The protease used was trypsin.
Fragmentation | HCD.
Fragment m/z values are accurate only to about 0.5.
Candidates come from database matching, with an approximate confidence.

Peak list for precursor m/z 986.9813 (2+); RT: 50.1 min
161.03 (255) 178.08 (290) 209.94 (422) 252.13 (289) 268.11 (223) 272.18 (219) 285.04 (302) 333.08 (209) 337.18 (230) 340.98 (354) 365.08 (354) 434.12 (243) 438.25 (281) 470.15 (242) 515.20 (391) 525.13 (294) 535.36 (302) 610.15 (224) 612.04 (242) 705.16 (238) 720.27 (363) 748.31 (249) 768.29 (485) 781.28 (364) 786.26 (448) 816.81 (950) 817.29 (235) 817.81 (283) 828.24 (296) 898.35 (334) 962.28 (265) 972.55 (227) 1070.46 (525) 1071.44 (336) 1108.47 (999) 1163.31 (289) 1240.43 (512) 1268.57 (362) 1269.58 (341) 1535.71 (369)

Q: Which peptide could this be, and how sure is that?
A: (pyro)-QQTPPGLC(cam)PLAGNSVHADK (confidence 99%)

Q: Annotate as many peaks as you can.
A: 333.08 is y_3 | 340.98 is b_3 | 438.25 is b_4 | 470.15 is y_4 | 535.36 is b_5 | 705.16 is b_7 | 720.27 is y_14^2+ | 768.29 is y_15^2+ | 816.81 is y_16^2+ | 898.35 is y_9 | 962.28 is b_9 | 1108.47 is y_11 | 1268.57 is y_12 | 1269.58 is y_12 M+1 | 1535.71 is y_15

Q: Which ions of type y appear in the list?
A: y3, y4, y9, y11, y12, y14, y15 and y16.